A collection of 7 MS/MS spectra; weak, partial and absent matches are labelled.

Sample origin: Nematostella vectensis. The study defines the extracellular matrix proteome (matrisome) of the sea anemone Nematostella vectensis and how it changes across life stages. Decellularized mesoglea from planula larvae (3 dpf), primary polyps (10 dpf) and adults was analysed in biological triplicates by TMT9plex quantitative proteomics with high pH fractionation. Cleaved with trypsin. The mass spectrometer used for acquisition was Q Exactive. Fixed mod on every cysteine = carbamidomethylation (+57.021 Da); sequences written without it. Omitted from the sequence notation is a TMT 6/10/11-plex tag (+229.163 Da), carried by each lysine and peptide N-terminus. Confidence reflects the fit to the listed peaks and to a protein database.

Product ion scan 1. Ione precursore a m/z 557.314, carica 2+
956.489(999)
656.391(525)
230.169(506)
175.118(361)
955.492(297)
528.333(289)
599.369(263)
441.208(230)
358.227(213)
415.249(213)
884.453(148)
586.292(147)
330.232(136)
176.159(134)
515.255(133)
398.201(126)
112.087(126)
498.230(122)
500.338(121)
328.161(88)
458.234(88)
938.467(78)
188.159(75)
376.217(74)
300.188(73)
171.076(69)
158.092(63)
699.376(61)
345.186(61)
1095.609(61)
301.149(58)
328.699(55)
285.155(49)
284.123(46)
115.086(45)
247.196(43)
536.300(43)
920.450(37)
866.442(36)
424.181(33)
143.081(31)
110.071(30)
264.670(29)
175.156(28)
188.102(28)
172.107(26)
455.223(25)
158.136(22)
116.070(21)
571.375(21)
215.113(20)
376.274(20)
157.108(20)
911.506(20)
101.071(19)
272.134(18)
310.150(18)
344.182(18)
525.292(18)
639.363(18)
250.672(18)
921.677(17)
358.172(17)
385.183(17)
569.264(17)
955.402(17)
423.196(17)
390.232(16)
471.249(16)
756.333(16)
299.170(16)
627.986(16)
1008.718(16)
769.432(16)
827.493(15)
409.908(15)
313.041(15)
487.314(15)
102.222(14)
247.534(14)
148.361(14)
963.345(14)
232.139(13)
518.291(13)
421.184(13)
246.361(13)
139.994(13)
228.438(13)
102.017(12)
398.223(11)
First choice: QGLAGP(ox)P(ox)GR (90%)
Fragment annotation: 101.071 is Q immonium, 112.087 is R-NH3 immonium, 143.081 is int GP(ox)-CO, 157.108 is y1-H2O+, 158.092 is y1-NH3+, 171.076 is int GP(ox), 175.118 is y1+, 215.113 is y2-NH3+, 230.169 is intact tag, 232.139 is y2+, 284.123 is int GP(ox)P(ox), 299.170 is int GLAG, 328.161 is y3-NH3+, 330.232 is a1+, 345.186 is y3+, 358.227 is b1+, 398.223 is b2-NH3+, 415.249 is b2+, 441.208 is y4-NH3+, 458.234 is y4+, 498.230 is y5-NH3+, 500.338 is a3+, 515.255 is y5+, 528.333 is b3+, 569.264 is y6-NH3+, 571.375 is a4+, 586.292 is y6+, 599.369 is b4+, 639.363 is b5-NH3+, 656.391 is b5+, 699.376 is y7+, 769.432 is b6+

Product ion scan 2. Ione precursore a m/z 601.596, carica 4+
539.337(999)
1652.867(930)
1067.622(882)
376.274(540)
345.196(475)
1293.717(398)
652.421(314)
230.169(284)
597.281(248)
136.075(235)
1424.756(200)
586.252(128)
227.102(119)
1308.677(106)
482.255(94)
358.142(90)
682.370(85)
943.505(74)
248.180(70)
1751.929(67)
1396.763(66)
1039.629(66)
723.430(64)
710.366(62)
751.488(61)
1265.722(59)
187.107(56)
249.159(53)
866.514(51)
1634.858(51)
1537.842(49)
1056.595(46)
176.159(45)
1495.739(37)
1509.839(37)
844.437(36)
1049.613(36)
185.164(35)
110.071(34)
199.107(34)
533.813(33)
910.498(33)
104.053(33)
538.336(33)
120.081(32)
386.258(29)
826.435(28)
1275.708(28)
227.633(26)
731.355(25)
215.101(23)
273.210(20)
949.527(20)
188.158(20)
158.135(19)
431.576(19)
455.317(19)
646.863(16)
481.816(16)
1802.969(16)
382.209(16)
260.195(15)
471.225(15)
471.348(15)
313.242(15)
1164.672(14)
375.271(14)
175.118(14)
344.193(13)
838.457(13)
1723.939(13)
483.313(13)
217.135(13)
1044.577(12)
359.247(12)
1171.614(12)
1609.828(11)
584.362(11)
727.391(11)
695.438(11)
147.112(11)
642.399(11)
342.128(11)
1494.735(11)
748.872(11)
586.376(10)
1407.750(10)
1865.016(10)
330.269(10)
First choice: N(deam)HDIKPEMLDVLYK (99%)
Fragment annotation: 104.053 is M immonium, 110.071 is H immonium, 136.075 is Y immonium, 187.107 is int DV-CO, 199.107 is int PE-CO, 215.101 is int DV, 227.102 is int PE, 230.169 is intact tag, 345.196 is b1+, 358.142 is int PEM, 359.247 is y1-NH3+, 376.274 is y1+, 455.317 is int KP, 471.225 is int PEML, 471.348 is int IK, 482.255 is b2+, 539.337 is y2+, 584.362 is int KPE, 586.252 is int PEMLD, 586.376 is int DIK, 597.281 is b3+, 652.421 is y3+, 682.370 is a4+, 710.366 is b4+, 723.430 is int HDIK, 751.488 is y4+, 866.514 is y5+, 1039.629 is a5+, 1049.613 is b5-H2O+, 1067.622 is b5+, 1164.672 is b6+, 1265.722 is a7+, 1275.708 is b7-H2O+, 1293.717 is b7+, 1396.763 is a8+, 1424.756 is b8+, 1509.839 is a9+, 1537.842 is b9+, 1634.858 is b10-H2O+, 1652.867 is b10+, 1723.939 is a11+, 1751.929 is b11+, 1865.016 is b12+

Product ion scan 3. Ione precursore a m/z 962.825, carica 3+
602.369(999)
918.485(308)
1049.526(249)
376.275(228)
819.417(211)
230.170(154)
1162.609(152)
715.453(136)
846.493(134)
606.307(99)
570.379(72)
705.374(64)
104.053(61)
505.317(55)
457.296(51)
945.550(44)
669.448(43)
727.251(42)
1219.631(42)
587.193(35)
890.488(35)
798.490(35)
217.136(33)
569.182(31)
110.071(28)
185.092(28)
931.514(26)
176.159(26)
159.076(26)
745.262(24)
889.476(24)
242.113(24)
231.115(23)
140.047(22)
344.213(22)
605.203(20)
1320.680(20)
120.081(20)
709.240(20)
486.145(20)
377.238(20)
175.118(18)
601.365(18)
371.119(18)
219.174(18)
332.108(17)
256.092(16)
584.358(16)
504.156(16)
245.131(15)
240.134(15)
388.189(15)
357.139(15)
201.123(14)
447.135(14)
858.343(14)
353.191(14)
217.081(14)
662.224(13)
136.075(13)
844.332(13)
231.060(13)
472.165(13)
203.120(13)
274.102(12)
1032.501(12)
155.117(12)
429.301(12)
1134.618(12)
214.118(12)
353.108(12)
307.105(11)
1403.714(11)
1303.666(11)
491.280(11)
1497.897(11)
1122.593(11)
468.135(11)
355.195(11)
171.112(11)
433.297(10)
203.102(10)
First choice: FNDVNVMIGTTDDDGTVM(ox)IPEK at M+1 (90%)
Fragment annotation: 104.053 is M immonium, 120.081 is F immonium, 159.076 is int GT, 171.112 is int IG, 185.092 is int TT-H2O, 201.123 is int TV, 203.102 is int TT, 203.120 is int VM-CO, 214.118 is int VN, 217.081 is int TD, 217.136 is int MI-CO, 230.170 is intact tag, 231.060 is int DD, 231.115 is int VM, 245.131 is int MI, 256.092 is int DGT-H2O, 274.102 is int DGT, 332.108 is int TDD, 376.275 is y1+, 377.238 is b1+, 447.135 is int TDDD, 491.280 is b2+, 505.317 is y2+, 584.358 is y3-H2O+, 602.369 is y3+, 606.307 is b3+, 705.374 is b4+, 715.453 is y4+, 798.490 is y5-CH4SO+, 819.417 is b5+, 890.488 is a6+, 918.485 is b6+, 1032.501 is b7-NH3+, 1049.526 is b7+, 1134.618 is a8+, 1162.609 is b8+, 1219.631 is b9+, 1320.680 is b10+, 1403.714 is b11-H2O+

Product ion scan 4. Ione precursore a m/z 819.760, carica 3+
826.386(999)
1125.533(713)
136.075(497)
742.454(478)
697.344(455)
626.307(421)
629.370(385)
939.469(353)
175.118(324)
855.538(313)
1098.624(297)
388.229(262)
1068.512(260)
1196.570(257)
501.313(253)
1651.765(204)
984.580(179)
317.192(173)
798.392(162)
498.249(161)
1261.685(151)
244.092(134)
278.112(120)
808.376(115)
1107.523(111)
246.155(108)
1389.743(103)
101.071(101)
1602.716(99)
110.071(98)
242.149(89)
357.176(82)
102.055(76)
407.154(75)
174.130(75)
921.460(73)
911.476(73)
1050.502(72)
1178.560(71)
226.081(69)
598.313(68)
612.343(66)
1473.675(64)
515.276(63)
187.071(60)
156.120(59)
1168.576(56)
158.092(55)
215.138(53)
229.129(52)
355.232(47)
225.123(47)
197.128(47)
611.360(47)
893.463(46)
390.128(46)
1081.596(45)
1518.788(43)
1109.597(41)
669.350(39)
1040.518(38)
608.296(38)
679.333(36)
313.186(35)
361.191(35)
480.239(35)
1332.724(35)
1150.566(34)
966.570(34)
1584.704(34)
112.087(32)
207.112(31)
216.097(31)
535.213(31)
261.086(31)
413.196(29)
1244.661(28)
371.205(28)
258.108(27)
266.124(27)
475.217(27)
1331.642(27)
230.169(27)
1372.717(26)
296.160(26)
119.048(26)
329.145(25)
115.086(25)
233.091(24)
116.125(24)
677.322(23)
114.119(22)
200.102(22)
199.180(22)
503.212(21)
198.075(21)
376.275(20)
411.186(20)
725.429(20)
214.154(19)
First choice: DH(ox)QAELEGAYNELLQLAAAR (55%)
Fragment annotation: 101.071 is Q immonium, 102.055 is E immonium, 110.071 is H immonium, 112.087 is R-NH3 immonium, 136.075 is Y immonium, 158.092 is y1-NH3+, 175.118 is y1+, 187.071 is int EG, 200.102 is int QA, 214.154 is int LQ-CO, 216.097 is int NE-CO, 226.081 is int NE-H2O, 229.129 is y2-NH3+, 230.169 is intact tag, 242.149 is int LQ, 244.092 is int NE, 246.155 is y2+, 258.108 is int EGA, 278.112 is int YN, 313.186 is int QLA, 317.192 is y3+, 329.145 is int QAE, 355.232 is int LLQ, 357.176 is int NEL, 371.205 is y4-NH3+, 388.229 is y4+, 407.154 is int YNE, 480.239 is b2-H2O+, 498.249 is b2+, 501.313 is y5+, 598.313 is a3+, 608.296 is b3-H2O+, 612.343 is y6-NH3+, 626.307 is b3+, 629.370 is y6+, 669.350 is a4+, 679.333 is b4-H2O+, 697.344 is b4+, 725.429 is y7-NH3+, 742.454 is y7+, 798.392 is a5+, 808.376 is b5-H2O+, 826.386 is b5+, 855.538 is y8+, 911.476 is a6+, 921.460 is b6-H2O+, 939.469 is b6+, 966.570 is y9-H2O+, 984.580 is y9+, 1040.518 is a7+, 1050.502 is b7-H2O+, 1068.512 is b7+, 1081.596 is y10-NH3+, 1098.624 is y10+, 1107.523 is b8-H2O+, 1125.533 is b8+, 1168.576 is a9+, 1178.560 is b9-H2O+, 1196.570 is b9+, 1244.661 is y11-NH3+, 1261.685 is y11+, 1332.724 is y12+, 1372.717 is y13-NH3+, 1389.743 is y13+, 1473.675 is b11+, 1518.788 is y14+, 1584.704 is b12-H2O+, 1602.716 is b12+

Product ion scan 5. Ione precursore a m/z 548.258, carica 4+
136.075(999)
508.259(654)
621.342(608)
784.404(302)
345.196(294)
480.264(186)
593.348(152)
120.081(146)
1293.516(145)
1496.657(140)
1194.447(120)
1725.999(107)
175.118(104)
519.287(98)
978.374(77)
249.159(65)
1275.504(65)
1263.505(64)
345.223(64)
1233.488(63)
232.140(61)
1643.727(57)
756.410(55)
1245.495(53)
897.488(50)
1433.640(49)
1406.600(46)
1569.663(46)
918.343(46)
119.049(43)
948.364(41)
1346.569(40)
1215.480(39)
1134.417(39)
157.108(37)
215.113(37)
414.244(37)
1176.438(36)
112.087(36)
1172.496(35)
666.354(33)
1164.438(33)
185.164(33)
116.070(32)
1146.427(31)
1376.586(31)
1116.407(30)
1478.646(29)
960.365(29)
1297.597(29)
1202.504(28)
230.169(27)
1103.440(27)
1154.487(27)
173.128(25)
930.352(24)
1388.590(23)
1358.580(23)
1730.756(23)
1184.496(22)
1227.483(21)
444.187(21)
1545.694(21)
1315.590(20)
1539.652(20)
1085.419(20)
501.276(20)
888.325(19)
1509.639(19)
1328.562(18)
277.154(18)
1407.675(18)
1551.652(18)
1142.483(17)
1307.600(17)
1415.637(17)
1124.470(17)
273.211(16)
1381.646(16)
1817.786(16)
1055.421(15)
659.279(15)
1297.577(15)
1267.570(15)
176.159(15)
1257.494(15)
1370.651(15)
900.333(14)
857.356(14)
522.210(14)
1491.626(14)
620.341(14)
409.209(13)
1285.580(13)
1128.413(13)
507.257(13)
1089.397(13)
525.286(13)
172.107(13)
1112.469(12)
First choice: DYIYIVSEGGCFSSIGR plus a calcium ion in place of two protons (+37.947 Da), site not determined (90%)
Fragment annotation: 112.087 is R-NH3 immonium, 120.081 is F immonium, 136.075 is Y immonium, 157.108 is y1-H2O+, 175.118 is y1+, 215.113 is y2-NH3+, 230.169 is intact tag, 232.140 is y2+, 249.159 is int YI-CO, 277.154 is int YI, 345.196 is b1+, 345.223 is y3+, 414.244 is y4-H2O+, 480.264 is a2+, 501.276 is y5-H2O+, 508.259 is b2+, 519.287 is y5+, 593.348 is a3+, 621.342 is b3+, 666.354 is y6+, 756.410 is a4+, 784.404 is b4+, 897.488 is b5+, 1089.397 is y10-H2O+, 1176.438 is y11-H2O+, 1194.447 is y11+, 1275.504 is y12-H2O+, 1293.516 is y12+, 1307.600 is b9+, 1388.590 is y13-H2O+, 1406.600 is y13+, 1551.652 is y14-H2O+, 1569.663 is y14+

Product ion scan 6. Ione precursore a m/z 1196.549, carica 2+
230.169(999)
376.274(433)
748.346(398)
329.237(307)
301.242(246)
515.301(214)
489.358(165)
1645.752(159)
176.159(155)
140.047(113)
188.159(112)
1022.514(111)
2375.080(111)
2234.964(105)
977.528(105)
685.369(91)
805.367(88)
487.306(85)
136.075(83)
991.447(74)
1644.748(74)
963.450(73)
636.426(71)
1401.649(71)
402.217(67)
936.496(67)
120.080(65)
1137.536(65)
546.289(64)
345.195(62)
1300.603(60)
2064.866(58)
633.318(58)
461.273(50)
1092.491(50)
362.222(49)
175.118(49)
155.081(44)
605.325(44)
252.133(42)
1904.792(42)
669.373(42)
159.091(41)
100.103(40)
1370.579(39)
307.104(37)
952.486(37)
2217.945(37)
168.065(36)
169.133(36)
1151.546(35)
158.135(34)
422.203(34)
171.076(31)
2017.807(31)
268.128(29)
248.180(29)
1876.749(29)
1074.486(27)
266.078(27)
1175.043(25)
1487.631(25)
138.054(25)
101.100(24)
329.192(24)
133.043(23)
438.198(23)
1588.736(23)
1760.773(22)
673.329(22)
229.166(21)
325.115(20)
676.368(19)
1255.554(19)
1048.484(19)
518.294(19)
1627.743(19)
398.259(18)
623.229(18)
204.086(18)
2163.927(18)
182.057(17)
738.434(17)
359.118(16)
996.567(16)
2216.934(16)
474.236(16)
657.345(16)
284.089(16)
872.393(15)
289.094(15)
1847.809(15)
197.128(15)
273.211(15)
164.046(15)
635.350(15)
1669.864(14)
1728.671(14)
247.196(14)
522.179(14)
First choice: VCGSDGWTYDN(-nh3)ECFLK (75%)
Fragment annotation: 120.080 is F immonium, 133.043 is C(cam) immonium, 136.075 is Y immonium, 159.091 is W immonium, 230.169 is intact tag, 301.242 is a1+, 329.237 is b1+, 376.274 is y1+, 461.273 is a2+, 489.358 is y2+, 518.294 is a3+, 546.289 is b3+, 605.325 is a4+, 633.318 is b4+, 636.426 is y3+, 748.346 is b5+, 805.367 is b6+, 963.450 is a7+, 991.447 is b7+, 1022.514 is y6+, 1074.486 is b8-H2O+, 1092.491 is b8+, 1137.536 is y7+, 1255.554 is b9+, 1300.603 is y8+, 1370.579 is b10+, 1401.649 is y9+, 1644.748 is y11+

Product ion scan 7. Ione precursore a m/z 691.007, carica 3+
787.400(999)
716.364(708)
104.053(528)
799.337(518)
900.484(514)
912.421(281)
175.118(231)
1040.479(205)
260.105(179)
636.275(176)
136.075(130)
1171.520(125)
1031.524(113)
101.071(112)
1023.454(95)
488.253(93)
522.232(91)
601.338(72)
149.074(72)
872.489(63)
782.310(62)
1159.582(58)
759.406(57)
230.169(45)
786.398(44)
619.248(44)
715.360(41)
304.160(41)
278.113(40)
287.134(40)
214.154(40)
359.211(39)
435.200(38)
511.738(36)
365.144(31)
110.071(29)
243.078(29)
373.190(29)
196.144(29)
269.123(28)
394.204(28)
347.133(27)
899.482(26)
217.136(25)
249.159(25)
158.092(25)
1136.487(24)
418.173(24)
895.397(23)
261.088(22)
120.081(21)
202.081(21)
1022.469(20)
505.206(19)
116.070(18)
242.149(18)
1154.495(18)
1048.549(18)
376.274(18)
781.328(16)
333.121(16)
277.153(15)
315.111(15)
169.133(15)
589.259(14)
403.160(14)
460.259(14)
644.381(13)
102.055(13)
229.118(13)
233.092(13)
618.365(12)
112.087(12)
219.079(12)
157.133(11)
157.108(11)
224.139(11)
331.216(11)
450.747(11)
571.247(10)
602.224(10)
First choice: EELDAIMQIYNSMQ(deam)R (99%)
Fragment annotation: 101.071 is Q immonium, 102.055 is E immonium, 104.053 is M immonium, 112.087 is R-NH3 immonium, 136.075 is Y immonium, 157.108 is y1-H2O+, 158.092 is y1-NH3+, 175.118 is y1+, 202.081 is int NS, 214.154 is int QI-CO, 219.079 is int SM, 229.118 is int LD, 230.169 is intact tag, 233.092 is int MQ(deam)-CO, 242.149 is int QI, 249.159 is int IY-CO, 260.105 is int MQ, 261.088 is int MQ(deam), 277.153 is int IY, 278.113 is int YN, 287.134 is y2-NH3+, 304.160 is y2+, 315.111 is int NSM-H2O, 331.216 is a1+, 333.121 is int NSM, 347.133 is int YNS-H2O, 359.211 is b1+, 365.144 is int YNS, 373.190 is int IMQ, 418.173 is y3-NH3+, 435.200 is y3+, 460.259 is a2+, 488.253 is b2+, 505.206 is y4-NH3+, 511.738 is y8-H2O++, 522.232 is y4+, 601.338 is b3+, 619.248 is y5-NH3+, 636.275 is y5+, 716.364 is b4+, 759.406 is a5+, 781.328 is y6-H2O+, 782.310 is y6-NH3+, 787.400 is b5+, 799.337 is y6+, 872.489 is a6+, 895.397 is y7-NH3+, 900.484 is b6+, 912.421 is y7+, 1022.469 is y8-H2O+, 1023.454 is y8-NH3+, 1031.524 is b7+, 1040.479 is y8+, 1154.495 is y9-NH3+, 1159.582 is b8+, 1171.520 is y9+